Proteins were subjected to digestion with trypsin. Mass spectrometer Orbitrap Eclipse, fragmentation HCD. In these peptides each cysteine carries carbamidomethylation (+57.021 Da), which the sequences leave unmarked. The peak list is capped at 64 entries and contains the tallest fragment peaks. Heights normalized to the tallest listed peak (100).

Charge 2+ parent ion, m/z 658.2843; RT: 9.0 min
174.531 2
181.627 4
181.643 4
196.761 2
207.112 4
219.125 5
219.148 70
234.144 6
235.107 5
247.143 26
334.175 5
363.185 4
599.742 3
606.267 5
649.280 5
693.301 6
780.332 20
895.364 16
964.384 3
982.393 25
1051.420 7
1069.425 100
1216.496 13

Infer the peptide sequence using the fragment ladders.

Neutral precursor mass: 1314.554 Da, from m/z 658.2843 at charge 2+.

y series | from C-terminus | start H2O + H+ (19.018):
y2 234.144: +215.126 = possibly K + S (order not shown)
y3 363.185: +129.041 = E
y5 606.267: +243.082 = possibly D + Q, or E + N, or G + W (order not shown)
y6 693.301: +87.034 = S
y7 780.332: +87.031 = S
y8 895.364: +115.032 = D
y9 982.393: +87.029 = S
y10 1069.425: +87.032 = S
y11 1216.496: +147.071 = F
From the final y ion to the full peptide (MH+): 99.07 = V

Take a proton (1.007) as the start and read the b series from the N-terminus:
b2 247.143: +246.136 = possibly F + V (order not shown)
b3 334.175: +87.032 = S

Putting the steps together: VFSSDSS<243.082>E<215.126>. This is not a full sequence.

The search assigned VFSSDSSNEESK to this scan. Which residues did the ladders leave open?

243.082 = NE (calculated 243.086)
215.126 = SK (calculated 215.127)
The peptide's calculated mass is 1314.558 Da.

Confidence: very strong
Assigned peaks: 234.144 is y(2) | 363.185 is y(3) | 606.267 is y(5) | 693.301 is y(6) | 780.332 is y(7) | 895.364 is y(8) | 982.393 is y(9) | 1069.425 is y(10) | 1216.496 is y(11) | 247.143 is b(2) | 334.175 is b(3) | 964.384 is y(9)-H2O | 1051.420 is y(10)-H2O | 599.742 is y(11)-H2O++ | 219.148 is a(2) | 649.280 is p-H2O++ | 207.112 is int FS-CO | 235.107 is int FS